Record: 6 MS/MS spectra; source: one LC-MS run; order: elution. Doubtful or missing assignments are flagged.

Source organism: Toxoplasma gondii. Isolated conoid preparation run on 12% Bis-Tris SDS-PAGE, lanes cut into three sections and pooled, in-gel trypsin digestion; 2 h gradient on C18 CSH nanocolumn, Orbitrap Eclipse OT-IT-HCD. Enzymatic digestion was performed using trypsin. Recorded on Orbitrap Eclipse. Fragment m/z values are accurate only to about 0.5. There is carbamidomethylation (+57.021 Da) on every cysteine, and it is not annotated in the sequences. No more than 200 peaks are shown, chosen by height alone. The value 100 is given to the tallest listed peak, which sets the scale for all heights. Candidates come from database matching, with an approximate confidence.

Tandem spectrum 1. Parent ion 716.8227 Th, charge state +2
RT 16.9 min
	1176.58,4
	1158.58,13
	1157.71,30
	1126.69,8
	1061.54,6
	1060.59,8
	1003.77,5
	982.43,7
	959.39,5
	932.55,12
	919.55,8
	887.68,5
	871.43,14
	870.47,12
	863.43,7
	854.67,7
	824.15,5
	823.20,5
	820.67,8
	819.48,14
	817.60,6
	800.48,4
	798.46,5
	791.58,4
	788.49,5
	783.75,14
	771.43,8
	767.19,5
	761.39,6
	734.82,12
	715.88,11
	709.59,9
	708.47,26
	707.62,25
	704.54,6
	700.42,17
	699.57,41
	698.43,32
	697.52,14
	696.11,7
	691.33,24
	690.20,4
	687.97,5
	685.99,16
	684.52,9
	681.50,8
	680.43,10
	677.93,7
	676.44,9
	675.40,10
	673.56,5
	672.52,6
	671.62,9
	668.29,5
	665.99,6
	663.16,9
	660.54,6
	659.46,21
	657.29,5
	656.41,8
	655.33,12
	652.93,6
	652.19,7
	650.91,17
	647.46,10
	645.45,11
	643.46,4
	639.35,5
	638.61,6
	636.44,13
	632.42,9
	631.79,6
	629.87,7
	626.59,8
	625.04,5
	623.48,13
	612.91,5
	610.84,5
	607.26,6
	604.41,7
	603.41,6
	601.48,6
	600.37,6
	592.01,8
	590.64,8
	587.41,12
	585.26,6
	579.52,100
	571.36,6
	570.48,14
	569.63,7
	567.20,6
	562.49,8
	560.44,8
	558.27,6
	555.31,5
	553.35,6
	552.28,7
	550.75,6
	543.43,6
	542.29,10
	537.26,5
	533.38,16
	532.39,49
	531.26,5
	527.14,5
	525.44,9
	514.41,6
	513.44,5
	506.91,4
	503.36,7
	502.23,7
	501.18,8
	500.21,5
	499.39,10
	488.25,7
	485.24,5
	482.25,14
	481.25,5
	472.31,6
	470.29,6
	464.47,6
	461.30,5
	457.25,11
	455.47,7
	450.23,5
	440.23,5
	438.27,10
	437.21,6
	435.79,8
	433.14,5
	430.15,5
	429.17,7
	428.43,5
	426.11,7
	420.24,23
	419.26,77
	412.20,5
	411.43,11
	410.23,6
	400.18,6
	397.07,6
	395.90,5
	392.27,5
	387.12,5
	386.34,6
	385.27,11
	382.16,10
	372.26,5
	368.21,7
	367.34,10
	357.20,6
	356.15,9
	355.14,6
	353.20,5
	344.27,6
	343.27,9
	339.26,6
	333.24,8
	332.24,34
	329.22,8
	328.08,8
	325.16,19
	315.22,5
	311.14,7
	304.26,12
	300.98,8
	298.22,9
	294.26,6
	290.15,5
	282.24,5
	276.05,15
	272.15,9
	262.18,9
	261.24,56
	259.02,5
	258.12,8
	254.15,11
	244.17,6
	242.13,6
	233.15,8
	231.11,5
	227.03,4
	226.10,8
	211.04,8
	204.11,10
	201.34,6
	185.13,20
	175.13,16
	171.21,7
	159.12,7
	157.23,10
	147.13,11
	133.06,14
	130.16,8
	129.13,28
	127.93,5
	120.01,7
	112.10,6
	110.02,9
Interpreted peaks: {"175.13": "y1 +R", "304.26": "y2 +E", "433.14": "y3 +E", "691.33": "y5 +EE", "819.48": "y6 +K", "932.55": "y7 +L", "1060.59": "y9 +GA", "1157.71": "y10 +P", "579.52": "y10^2", "659.46": "y11^2 +C", "276.05": "b2 +DC", "501.18": "b5 +PGA", "871.43": "b8 +LKE", "258.12": "b2-H2O", "355.14": "b3-H2O", "982.43": "b9-H2O", "820.67": "y6 13C", "1061.54": "y9 13C", "1158.58": "y10 13C"}
Rank 1: DCPGALKEEEER
How sure: firm, 99%
Mods: only the fixed ones | Matched intensity: 16% | From protein: Uncharacterized protein (TGME49_213388, S8F8Y2)

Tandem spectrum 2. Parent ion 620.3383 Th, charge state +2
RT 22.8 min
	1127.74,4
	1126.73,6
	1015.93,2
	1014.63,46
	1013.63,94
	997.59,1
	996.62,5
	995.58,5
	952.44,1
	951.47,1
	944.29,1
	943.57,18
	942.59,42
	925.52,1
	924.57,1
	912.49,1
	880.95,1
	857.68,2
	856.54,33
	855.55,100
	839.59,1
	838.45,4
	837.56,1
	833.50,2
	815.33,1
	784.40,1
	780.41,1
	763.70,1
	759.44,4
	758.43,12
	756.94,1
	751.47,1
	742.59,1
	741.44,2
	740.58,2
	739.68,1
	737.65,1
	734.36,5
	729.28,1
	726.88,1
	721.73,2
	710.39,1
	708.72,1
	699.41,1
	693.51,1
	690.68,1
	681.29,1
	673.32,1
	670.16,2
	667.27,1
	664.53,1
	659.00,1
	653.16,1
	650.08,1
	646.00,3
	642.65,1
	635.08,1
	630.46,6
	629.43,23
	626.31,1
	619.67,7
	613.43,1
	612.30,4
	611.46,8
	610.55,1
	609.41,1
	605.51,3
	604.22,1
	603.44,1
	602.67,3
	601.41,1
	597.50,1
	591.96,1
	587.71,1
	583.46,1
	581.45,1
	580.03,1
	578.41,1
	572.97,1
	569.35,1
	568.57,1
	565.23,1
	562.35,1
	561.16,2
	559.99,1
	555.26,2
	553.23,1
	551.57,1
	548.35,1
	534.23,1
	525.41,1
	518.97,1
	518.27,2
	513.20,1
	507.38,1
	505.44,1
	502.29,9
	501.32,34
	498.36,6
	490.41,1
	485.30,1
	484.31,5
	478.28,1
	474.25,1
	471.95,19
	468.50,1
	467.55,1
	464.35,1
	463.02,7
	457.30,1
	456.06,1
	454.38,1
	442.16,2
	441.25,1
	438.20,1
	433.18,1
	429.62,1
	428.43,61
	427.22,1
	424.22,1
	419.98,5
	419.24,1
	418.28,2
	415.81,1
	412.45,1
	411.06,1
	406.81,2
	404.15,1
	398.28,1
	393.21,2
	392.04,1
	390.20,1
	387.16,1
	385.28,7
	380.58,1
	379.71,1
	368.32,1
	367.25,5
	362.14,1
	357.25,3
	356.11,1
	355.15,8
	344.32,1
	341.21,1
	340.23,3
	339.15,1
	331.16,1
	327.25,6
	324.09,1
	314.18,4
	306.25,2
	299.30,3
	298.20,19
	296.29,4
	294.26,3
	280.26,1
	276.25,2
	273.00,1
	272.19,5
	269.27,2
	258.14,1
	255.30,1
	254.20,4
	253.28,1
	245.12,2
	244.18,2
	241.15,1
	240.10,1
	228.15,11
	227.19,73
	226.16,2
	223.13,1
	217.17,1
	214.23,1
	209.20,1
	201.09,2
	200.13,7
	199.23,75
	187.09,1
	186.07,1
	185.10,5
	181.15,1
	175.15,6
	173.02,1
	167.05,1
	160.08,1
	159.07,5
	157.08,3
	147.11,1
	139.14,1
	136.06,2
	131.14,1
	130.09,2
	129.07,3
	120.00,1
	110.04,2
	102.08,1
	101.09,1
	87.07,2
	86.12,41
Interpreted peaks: {"175.15": "y1 +R", "501.32": "y4 +PQT", "629.43": "y5 +Q", "758.43": "y6 +E", "855.55": "y7 +P", "428.43": "y7^2", "942.59": "y8 +S", "471.95": "y8^2", "1013.63": "y9 +A", "1126.73": "y10 +L", "227.19": "b2 +IL", "298.20": "b3 +A", "385.28": "b4 +S", "157.08": "y1-H2O", "484.31": "y4-NH3", "740.58": "y6-H2O", "838.45": "y7-NH3", "995.58": "y9-H2O", "367.25": "b4-H2O", "199.23": "a2", "357.25": "a4", "368.32": "b4-H2O 13C", "485.30": "y4-NH3 13C", "502.29": "y4 13C", "630.46": "y5 13C", "759.44": "y6 13C", "839.59": "y7-NH3 13C", "856.54": "y7 13C", "943.57": "y8 13C", "1014.63": "y9 13C", "1127.74": "y10 13C"}
Rank 1: ILASPEQPQTR
How sure: firm, 99%
Mods: none | Matched intensity: 69% | From protein: Uncharacterized protein (TGME49_263200, S8GMF3)

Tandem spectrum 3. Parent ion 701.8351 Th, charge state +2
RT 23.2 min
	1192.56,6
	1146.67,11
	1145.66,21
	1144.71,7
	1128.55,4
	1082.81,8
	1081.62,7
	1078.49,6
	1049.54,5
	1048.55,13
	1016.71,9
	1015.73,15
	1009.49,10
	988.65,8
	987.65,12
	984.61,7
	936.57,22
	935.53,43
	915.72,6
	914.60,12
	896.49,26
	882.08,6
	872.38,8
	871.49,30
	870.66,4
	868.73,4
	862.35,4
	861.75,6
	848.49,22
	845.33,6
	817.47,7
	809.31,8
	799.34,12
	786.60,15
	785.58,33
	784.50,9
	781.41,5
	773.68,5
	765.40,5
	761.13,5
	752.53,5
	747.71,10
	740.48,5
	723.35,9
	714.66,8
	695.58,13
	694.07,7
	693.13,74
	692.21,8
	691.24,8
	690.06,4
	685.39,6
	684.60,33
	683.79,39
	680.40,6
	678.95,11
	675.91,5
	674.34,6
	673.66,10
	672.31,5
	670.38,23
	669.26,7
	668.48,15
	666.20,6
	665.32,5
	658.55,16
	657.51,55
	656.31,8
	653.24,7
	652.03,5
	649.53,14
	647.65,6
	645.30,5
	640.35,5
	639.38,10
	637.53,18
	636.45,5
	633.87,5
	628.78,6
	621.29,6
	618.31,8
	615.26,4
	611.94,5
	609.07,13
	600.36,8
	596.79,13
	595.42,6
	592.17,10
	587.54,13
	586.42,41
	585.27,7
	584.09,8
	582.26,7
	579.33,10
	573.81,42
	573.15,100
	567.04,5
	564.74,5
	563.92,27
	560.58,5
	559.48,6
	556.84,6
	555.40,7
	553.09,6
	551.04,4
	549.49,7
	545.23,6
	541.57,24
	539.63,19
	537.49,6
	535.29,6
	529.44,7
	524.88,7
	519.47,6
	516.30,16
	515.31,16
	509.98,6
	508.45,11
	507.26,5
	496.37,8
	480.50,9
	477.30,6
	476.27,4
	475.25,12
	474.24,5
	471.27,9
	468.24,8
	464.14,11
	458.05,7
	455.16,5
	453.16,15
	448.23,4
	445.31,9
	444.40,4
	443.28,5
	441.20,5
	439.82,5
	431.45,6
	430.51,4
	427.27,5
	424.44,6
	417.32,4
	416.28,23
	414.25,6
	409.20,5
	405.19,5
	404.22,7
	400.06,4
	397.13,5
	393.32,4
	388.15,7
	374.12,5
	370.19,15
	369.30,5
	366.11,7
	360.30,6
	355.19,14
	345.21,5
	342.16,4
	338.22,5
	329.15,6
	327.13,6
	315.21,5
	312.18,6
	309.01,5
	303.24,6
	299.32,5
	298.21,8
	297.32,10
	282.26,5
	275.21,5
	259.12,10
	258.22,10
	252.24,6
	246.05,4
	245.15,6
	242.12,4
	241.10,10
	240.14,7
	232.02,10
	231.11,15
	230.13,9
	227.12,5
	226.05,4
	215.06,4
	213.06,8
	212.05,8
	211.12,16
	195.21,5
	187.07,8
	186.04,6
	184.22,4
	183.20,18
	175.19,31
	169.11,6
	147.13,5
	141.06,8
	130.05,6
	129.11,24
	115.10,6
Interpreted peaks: {"175.19": "y1 +R", "303.24": "y2 +Q", "404.22": "y3 +T", "475.25": "y4 +A", "848.49": "y7 +M[+15.9949]PE", "935.53": "y8 +S", "1048.55": "y9 +L", "1145.66": "y10 +P", "573.15": "y10^2", "609.07": "y11^2 +A", "187.07": "b2 +AD", "258.22": "b3 +A", "355.19": "b4 +P", "468.24": "b5 +L", "555.40": "b6 +S", "799.34": "b8 +M[+15.9949]P", "657.51": "y12-H2O^2", "169.11": "b2-H2O", "240.14": "b3-H2O", "781.41": "b8-H2O", "230.13": "a3", "693.13": "p-H2O^2", "476.27": "y4 13C", "936.57": "y8 13C", "1049.54": "y9 13C", "1146.67": "y10 13C"}
Rank 1: ADAPLSM[+15.9949]PEATQR
How sure: good, 95%
Mods: oxidation on M7 | Matched intensity: 25% | From protein: Uncharacterized protein (TGME49_319900, S8F9P9)

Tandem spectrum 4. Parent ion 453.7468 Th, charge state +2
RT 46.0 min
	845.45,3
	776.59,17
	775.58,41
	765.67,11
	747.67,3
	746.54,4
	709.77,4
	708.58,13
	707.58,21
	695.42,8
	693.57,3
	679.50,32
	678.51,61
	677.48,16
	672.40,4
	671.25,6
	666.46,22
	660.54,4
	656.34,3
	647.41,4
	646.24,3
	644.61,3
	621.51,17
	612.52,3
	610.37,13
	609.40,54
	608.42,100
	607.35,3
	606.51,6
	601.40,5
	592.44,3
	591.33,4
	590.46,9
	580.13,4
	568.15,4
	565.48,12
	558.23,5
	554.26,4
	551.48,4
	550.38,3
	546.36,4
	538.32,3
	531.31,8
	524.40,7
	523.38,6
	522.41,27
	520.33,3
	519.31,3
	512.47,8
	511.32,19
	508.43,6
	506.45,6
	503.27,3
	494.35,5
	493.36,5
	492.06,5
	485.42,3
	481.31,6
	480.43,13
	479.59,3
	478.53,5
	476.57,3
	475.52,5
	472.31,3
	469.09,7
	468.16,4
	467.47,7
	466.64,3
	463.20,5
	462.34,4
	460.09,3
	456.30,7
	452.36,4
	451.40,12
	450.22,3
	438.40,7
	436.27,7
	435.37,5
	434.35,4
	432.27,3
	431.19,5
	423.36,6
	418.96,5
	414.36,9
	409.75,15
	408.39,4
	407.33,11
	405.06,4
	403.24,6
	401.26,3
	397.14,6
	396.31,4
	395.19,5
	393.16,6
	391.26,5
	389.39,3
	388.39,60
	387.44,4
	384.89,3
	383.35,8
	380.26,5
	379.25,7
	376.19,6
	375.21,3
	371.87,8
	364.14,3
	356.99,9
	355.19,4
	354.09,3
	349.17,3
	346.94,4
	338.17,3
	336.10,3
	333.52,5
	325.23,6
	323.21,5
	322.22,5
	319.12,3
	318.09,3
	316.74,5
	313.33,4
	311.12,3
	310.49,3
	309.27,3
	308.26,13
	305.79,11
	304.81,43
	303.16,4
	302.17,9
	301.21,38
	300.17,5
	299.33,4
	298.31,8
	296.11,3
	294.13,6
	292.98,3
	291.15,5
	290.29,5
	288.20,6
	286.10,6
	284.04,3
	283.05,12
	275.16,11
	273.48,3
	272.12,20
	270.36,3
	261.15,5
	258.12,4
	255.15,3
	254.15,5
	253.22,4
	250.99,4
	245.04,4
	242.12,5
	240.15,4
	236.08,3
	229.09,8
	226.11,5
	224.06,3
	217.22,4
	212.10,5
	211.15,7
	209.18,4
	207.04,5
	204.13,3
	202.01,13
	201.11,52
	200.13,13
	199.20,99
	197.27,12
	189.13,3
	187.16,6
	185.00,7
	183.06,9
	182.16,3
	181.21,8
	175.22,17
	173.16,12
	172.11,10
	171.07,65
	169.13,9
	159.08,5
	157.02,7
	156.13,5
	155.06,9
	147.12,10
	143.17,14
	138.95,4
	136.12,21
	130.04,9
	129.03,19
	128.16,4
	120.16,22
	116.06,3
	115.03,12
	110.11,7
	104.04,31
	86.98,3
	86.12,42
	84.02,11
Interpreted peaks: {"175.22": "y1 +R", "451.40": "y3 +YL", "522.41": "y4 +A", "621.51": "y5 +V", "678.51": "y6 +G", "775.58": "y7 +P", "388.39": "y7^2", "456.30": "b5", "211.15": "b2-H2O", "601.40": "b6-H2O", "201.11": "a2", "86.12": "L/I immonium", "136.12": "Y immonium", "452.36": "y3 13C", "523.38": "y4 13C", "679.50": "y6 13C", "776.59": "y7 13C"}
Rank 1: MPGVAYLR
How sure: good, 95%
Mods: none | Matched intensity: 22% | From protein: Myosin heavy chain, putative (TGME49_258060, A0A125YSN0)

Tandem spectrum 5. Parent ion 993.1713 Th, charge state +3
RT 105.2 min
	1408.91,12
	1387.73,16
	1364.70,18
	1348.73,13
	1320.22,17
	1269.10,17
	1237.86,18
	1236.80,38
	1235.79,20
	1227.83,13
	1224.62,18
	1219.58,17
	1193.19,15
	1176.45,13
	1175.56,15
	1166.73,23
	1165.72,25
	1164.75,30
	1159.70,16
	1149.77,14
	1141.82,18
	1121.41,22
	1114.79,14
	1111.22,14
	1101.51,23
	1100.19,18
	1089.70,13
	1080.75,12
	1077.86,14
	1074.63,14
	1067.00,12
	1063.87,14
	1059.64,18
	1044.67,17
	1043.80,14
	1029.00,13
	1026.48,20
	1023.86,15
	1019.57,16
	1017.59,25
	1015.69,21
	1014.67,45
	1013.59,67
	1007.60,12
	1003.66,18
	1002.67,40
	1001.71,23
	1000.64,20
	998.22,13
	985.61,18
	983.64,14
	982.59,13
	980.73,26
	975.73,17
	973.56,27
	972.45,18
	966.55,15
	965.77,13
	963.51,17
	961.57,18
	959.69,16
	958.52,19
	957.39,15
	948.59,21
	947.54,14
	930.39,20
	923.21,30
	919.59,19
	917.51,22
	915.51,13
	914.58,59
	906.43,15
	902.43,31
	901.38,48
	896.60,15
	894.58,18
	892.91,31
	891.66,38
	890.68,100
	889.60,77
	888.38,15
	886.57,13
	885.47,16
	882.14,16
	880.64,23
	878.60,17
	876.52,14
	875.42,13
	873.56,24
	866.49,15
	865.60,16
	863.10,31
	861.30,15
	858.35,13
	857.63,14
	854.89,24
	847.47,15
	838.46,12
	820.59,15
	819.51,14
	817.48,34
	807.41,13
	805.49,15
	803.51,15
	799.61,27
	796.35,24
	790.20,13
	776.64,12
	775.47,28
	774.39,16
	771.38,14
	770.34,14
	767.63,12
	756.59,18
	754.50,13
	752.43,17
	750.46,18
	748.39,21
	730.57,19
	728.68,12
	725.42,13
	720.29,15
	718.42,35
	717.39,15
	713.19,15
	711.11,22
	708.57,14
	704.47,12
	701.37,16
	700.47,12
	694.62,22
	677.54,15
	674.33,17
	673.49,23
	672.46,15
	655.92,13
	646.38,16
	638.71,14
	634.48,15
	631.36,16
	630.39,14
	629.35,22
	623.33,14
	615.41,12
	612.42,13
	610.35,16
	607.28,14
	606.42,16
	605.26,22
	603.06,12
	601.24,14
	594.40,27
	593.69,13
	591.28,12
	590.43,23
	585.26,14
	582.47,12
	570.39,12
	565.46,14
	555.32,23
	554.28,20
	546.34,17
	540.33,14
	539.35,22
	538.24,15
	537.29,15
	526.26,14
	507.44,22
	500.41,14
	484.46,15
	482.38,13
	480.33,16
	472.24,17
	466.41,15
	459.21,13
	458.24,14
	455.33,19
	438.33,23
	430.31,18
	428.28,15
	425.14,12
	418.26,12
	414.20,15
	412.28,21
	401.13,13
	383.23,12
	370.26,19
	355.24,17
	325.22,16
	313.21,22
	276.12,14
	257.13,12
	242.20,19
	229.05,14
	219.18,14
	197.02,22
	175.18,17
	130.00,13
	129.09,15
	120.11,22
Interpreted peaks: no ion series assigned
Rank 1: no reliable match

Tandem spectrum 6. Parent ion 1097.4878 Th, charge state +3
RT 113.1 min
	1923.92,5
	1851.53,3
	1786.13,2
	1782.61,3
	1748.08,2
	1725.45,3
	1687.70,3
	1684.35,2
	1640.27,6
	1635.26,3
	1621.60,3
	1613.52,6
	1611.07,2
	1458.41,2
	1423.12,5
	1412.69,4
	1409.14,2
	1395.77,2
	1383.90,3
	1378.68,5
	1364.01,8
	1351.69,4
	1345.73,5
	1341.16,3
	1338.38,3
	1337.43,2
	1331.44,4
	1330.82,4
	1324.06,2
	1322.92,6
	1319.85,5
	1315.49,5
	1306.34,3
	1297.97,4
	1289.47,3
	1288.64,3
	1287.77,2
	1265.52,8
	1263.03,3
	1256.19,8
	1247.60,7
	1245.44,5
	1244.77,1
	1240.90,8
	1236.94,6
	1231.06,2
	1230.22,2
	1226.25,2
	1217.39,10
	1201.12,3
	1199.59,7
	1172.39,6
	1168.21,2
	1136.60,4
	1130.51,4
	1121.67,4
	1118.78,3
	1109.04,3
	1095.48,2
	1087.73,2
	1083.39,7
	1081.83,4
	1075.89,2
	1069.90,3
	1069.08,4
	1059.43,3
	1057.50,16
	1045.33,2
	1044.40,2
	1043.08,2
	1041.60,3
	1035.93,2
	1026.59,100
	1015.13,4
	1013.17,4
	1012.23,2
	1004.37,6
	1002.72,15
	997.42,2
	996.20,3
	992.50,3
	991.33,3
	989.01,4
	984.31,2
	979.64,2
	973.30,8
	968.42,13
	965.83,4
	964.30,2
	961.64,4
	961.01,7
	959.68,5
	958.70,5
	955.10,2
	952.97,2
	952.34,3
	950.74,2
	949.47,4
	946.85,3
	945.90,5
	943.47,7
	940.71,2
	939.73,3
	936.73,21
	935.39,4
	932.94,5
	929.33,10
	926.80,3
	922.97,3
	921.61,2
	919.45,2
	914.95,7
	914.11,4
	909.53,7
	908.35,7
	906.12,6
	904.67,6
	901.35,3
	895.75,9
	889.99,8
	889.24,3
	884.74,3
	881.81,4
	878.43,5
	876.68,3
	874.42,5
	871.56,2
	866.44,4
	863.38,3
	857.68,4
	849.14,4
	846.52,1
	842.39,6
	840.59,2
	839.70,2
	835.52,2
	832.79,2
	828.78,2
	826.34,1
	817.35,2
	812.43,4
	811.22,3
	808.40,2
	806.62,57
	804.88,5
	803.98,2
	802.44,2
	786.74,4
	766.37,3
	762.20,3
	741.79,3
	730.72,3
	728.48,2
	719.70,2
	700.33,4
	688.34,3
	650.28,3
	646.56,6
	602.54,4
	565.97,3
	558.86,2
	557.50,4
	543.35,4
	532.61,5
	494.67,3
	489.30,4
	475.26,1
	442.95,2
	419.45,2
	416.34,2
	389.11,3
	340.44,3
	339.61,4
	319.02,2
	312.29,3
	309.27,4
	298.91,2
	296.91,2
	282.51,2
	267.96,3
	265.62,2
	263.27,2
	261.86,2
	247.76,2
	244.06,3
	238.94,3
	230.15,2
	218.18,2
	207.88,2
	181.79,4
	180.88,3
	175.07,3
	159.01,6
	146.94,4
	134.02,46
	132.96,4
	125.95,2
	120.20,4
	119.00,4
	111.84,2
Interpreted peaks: no ion series assigned
Rank 1: no confident match